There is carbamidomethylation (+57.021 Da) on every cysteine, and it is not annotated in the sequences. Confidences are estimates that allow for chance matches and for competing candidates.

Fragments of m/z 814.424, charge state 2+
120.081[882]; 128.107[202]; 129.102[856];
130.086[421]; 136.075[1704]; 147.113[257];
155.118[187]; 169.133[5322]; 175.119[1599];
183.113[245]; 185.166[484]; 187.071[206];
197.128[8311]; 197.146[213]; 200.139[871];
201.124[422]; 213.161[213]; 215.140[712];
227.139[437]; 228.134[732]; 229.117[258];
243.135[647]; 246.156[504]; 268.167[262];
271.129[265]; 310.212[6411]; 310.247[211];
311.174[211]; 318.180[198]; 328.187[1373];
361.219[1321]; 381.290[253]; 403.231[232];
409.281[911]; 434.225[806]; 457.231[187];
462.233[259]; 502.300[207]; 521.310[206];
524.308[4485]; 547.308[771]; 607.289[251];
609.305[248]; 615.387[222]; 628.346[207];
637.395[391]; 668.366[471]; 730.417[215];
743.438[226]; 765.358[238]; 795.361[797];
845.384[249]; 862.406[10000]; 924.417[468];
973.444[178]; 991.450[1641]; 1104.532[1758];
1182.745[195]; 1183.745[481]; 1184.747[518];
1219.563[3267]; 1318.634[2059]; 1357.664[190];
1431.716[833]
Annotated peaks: 175.119 is y1 +R; 361.219 is y3 +SV; 607.289 is y5 +MD; 765.358 is y7 +GT; 862.406 is y8 +P; 991.450 is y9 +E; 1104.532 is y10 +L; 1219.563 is y11 +D; 1318.634 is y12 +V; 1431.716 is y13 +L; 197.128 is b2 +(+26.02)-AV; 310.212 is b3 +L; 409.281 is b4 +V; 524.308 is b5 +D; 637.395 is b6 +L; 845.384 is y8-17; 973.444 is y9-18; 169.133 is a2; 185.166 is int. VL-28; 201.124 is int. DL-28; 213.161 is int. VL; 215.140 is int. LE-28; 229.117 is int. DL; 243.135 is int. LE; 328.187 is int. LVD; 457.231 is int. VDLE
First choice: (+26.02)-AVLVDLEPGTMDSVR
Match probability: 90%
Modifications: an acetaldehyde adduct on the N-terminus
Calculated monoisotopic mass: 1626.8287 Da
Intensity explained: 77%
Cleavages seen: 10 of 14
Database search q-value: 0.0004

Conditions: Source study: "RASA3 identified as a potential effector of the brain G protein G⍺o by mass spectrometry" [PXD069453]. The sample comes from Mus musculus. The sample: material: whole brain lysate immunoprecipitate; treatment: anti-Gαo IP, GDP; dose: 100 µM nucleotide; extract: gel plug in-gel tryptic digest. Proteins were proteolysed with trypsin. The fragmentation method was HCD, and the measurements were made on Q Exactive Plus.